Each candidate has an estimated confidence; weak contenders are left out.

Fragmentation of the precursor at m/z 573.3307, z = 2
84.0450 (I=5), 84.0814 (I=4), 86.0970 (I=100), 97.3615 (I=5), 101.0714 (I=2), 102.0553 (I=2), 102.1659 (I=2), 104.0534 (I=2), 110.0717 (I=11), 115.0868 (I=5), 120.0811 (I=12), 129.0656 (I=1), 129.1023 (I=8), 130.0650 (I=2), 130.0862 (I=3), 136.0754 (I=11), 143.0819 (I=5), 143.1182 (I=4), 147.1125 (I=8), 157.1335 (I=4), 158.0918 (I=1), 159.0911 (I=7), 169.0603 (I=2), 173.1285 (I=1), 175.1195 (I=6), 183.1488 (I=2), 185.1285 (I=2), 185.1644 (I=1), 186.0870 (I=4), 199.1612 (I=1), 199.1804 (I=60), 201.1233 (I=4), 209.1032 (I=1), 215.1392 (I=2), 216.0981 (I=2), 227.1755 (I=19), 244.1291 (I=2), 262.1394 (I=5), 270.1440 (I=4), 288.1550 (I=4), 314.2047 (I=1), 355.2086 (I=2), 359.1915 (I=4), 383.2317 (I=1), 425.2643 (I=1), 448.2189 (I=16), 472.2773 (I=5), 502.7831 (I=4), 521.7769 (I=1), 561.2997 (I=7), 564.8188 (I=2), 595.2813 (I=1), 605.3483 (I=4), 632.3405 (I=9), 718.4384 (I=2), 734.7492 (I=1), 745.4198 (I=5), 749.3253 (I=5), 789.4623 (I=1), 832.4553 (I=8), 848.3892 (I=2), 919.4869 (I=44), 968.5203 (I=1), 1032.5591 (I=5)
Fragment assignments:
  84.0814 imm(K-NH3)
  86.0970 imm(L/I)
  129.1023 y1-H2O+
  130.0862 y1-NH3+
  147.1125 y1+
  157.1335 internal LA-CO
  159.0911 imm(W)
  173.1285 internal LS-CO
  185.1285 internal LA
  199.1804 a2+
  201.1233 internal LS
  227.1755 b2+
  244.1291 y2-H2O+
  262.1394 y2+
  270.1440 internal LSS-H2O
  288.1550 internal LSS
  314.2047 b3+
  359.1915 internal SSLA
  383.2317 b4-H2O+
  448.2189 y3+
  561.2997 y4+
  564.8188 prec-NH3++
  632.3405 y5+
  745.4198 y6+
  832.4553 y7+
  919.4869 y8+
  1032.5591 y9+
Potential peptides:
#1 LLSSLALWDK (0.99)
Modifications: none; Elemental formula: C54H88N12O15; Precursor mass error: -2.1 ppm; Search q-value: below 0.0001; Protein's organism: Paracoccus denitrificans; Measured neutral mass: 1144.647 Da

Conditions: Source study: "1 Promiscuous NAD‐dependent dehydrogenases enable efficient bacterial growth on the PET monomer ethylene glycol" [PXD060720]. Biological source: Paracoccus denitrificans SD1. The sample: material: cells. Cleavage enzyme: trypsin. The instrument was Orbitrap Exploris 480, and the fragmentation method was HCD.